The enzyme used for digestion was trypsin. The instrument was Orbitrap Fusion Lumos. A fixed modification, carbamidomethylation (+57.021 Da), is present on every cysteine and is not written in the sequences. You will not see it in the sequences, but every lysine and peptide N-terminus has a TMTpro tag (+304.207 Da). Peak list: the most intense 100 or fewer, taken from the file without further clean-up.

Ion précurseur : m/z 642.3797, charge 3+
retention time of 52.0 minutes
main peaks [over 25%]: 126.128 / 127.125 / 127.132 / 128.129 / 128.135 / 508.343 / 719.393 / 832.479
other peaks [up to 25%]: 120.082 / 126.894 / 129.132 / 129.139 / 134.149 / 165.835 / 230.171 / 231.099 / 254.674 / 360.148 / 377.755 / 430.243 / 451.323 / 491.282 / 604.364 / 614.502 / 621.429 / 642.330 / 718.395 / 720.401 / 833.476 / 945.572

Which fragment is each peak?
451.323	y1
508.343	y2
254.674	y2^2
621.429	y3
491.282	b2
604.364	b3
719.393	b4
832.479	b5
945.572	b6
231.099	internal TE
126.128	reporter
127.125	reporter
127.132	reporter
128.129	reporter
128.135	reporter
129.132	reporter
129.139	reporter
134.149	reporter
720.401	b4+i
833.476	b5+i

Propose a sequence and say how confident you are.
{"ADIDLLTEEIGK": "99%"}

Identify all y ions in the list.
y1, y2 and y3.